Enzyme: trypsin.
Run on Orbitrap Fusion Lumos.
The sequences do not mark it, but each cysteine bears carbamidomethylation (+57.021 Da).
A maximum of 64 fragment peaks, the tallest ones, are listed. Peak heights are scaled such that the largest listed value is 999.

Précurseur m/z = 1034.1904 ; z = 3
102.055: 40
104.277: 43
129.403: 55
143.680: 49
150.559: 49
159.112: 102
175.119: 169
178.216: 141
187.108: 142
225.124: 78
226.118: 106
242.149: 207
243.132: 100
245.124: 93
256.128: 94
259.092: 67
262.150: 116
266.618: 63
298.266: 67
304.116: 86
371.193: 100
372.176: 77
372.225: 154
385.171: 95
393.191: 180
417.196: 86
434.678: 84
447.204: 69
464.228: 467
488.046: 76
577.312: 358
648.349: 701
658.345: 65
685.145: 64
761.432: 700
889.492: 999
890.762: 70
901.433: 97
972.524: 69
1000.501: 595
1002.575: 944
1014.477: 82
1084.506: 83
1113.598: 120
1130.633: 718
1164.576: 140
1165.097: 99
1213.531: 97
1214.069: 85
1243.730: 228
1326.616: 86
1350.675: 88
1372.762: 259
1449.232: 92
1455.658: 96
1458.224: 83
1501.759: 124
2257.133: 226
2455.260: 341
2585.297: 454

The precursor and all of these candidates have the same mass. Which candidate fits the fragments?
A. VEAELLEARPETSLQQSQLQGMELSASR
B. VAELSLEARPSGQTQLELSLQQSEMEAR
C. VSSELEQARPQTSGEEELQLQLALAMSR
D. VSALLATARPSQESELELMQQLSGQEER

Pick C, VSSELEQARPQTSGEEELQLQLALAMSR.

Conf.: secure, 99%
Labelled peaks: 102.06 [Imm-E], 159.11 [a_2], 175.12 [y_1], 187.11 [b_2], 225.12 [internal-EL-H2O], 226.12 [internal-PQ], 242.15 [internal-LQ], 243.13 [internal-EL], 245.12 [y_2-NH3], 256.13 [b_3-H2O], 259.09 [internal-EE], 262.15 [y_2], 304.12 [internal-SSE], 371.19 [internal-LEQ], 372.18 [internal-ELE], 385.17 [b_4-H2O], 393.19 [y_3], 417.20 [internal-SSEL], 447.20 [y_4-NH3], 464.23 [y_4], 577.31 [y_5], 648.35 [y_6], 761.43 [y_7], 889.49 [y_8], 1000.50 [b_9], 1002.58 [y_9], 1113.60 [y_10-NH3], 1130.63 [y_10], 1372.76 [y_12], 2585.30 [y_23]